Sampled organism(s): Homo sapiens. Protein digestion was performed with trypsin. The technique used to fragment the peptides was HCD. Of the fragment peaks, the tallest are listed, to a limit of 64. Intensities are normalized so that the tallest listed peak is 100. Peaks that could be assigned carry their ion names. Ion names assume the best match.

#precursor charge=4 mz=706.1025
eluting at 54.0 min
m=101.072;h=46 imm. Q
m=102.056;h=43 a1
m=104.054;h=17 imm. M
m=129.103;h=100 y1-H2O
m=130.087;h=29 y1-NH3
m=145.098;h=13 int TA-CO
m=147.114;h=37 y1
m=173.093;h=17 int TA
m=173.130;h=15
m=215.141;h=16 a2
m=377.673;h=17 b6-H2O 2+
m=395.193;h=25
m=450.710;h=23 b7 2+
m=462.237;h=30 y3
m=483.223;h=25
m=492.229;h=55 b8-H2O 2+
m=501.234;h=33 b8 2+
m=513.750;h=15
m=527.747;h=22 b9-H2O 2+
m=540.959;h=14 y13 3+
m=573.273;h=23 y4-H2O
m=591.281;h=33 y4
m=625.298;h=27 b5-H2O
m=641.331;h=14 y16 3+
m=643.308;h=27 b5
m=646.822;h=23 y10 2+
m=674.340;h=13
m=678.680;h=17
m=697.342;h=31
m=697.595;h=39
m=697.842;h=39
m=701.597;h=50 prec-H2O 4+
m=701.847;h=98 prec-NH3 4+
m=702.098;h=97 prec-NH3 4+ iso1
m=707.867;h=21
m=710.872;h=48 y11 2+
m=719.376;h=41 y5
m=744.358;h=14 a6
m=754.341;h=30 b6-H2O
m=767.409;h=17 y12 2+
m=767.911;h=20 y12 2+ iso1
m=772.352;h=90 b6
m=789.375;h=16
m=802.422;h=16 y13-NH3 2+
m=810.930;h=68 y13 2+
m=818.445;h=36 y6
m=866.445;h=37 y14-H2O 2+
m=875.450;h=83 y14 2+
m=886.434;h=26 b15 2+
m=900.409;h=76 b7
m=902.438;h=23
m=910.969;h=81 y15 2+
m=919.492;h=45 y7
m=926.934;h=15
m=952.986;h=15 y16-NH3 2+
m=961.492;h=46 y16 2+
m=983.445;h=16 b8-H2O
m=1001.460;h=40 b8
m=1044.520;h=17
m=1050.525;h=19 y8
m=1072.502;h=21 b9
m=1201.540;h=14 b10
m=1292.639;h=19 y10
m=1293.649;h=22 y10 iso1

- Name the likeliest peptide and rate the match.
  ELRDEEQTAESIKNQMTVKEWEK (99%)

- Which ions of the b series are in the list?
  b5, b6, b7, b8, b9, b10 and b15.